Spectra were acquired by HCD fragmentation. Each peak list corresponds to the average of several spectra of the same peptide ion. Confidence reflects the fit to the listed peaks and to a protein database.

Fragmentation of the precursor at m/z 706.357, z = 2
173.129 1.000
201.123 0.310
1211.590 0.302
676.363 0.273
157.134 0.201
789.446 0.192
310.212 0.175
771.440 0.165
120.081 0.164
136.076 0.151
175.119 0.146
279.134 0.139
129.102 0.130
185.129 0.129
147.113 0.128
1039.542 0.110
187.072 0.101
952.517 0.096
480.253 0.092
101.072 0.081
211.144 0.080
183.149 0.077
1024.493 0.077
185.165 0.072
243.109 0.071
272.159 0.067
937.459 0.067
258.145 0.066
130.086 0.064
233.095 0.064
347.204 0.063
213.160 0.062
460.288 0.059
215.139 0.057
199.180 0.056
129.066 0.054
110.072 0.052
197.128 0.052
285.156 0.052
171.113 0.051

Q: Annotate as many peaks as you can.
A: 175.12 = y1 +R; 347.20 = y3 +AT; 460.29 = y4 +L; 676.36 = y6 +SE; 789.45 = y7 +I; 952.52 = y8 +Y; 1039.54 = y9 +S; 1211.59 = y11 +GD; 201.12 = b2 +SI; 258.15 = b3 +G; 771.44 = y7-H2O; 173.13 = a2; 157.13 = internal LA-CO; 171.11 = internal IG; 185.13 = internal LA; 136.08 = imm(Y)

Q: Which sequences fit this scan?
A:
#1 SIGDSYISELATR (0.99)

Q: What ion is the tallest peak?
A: The peak at m/z 173.129 is a2: the first 2 residues (SI), charge 1+, minus CO.